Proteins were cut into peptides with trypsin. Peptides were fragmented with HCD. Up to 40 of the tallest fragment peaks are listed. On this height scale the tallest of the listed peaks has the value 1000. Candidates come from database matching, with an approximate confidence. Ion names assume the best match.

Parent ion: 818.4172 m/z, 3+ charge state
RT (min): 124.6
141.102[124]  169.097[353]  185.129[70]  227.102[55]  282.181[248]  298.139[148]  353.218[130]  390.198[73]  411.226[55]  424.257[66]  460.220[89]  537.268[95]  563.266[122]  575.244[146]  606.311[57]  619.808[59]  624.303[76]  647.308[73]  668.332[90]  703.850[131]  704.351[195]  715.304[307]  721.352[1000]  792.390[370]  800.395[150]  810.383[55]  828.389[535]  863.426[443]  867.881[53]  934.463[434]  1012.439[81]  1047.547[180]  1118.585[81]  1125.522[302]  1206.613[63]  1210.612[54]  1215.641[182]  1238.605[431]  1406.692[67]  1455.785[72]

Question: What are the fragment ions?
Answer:
ion	m/z
y3	390.198
y4	537.268
y5	624.303
y6	721.352
y7	792.390
y8	863.426
y9	934.463
y10	1047.547
y11	1118.585
y12	1215.641
b6	715.304
b7	828.389
b10	1125.522
b10++	563.266
b11	1238.605
b11++	619.808
b12++	668.332
b13	1406.692
b13++	703.850
b7-H2O	810.383
a7	800.395
a11	1210.612
internal-PA-CO	141.102
internal-PA	169.097
internal-AL	185.129
internal-PE	227.102
internal-ALP	282.181
internal-PEA	298.139
internal-ALPA	353.218
internal-IPEA	411.226
internal-PALAA	424.257
internal-PSFQ	460.220
internal-PSFQD	575.244
b13++ isotope	704.351

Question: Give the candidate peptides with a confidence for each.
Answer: LN[Deamidated]GYEHIPEALPALAAAPSFQDK
ID confidence: fairly high, 95%

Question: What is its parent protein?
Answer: Phenylalanine--tRNA ligase beta subunit (pheT, Q6MMJ1, Bdellovibrio bacteriovorus), residues 472 to 494.

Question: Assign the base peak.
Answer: Ion: y6. m/z: 721.352. Corresponds to the last 6 residues (PSFQDK), charge 1+.